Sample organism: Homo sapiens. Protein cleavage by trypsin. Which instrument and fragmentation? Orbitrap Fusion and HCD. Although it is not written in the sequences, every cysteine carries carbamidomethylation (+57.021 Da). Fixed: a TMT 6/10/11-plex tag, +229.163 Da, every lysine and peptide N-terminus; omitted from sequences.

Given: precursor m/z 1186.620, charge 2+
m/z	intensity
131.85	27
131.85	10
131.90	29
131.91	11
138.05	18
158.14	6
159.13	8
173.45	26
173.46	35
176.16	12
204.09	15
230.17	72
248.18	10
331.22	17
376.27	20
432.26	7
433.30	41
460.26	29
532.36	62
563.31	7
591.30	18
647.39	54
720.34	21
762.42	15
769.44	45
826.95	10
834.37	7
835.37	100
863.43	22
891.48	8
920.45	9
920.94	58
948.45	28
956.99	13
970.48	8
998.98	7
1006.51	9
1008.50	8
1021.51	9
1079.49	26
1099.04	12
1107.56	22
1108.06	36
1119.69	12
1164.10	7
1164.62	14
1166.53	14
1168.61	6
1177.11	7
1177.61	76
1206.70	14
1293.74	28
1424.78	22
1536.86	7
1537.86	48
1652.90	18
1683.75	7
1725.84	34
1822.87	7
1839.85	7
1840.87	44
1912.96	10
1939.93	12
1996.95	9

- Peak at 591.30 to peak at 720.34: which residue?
  Peak-to-peak difference 129.04; matches glutamate (E), residue mass 129.04.

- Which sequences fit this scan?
  TEMEDLMSSKDDVGK
Probability: 0.99

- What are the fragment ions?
  y(1) = 376.27, y(2) = 433.30, y(3) = 532.36, y(4) = 647.39, y(5) = 762.42, y(7) = 1206.70, y(8) = 1293.74, y(9) = 1424.78, y(10) = 1537.86, y(10) 2+ = 769.44, y(11) = 1652.90, y(11) 2+ = 826.95, y(12) 2+ = 891.48, y(13) = 1912.96, y(13) 2+ = 956.99, y(14) 2+ = 1021.51, b(1) = 331.22, b(2) = 460.26, b(3) = 591.30, b(4) = 720.34, b(5) = 835.37, b(6) = 948.45, b(7) = 1079.49, b(8) = 1166.53, b(11) = 1725.84, b(11) 2+ = 863.43, b(12) = 1840.87, b(12) 2+ = 920.94, b(13) = 1939.93, b(13) 2+ = 970.48, b(14) = 1996.95, b(14) 2+ = 998.98, b(12)-H2O = 1822.87, a(2) = 432.26, a(3) = 563.31, precursor-H2O 2+ = 1177.61, whole tag = 230.17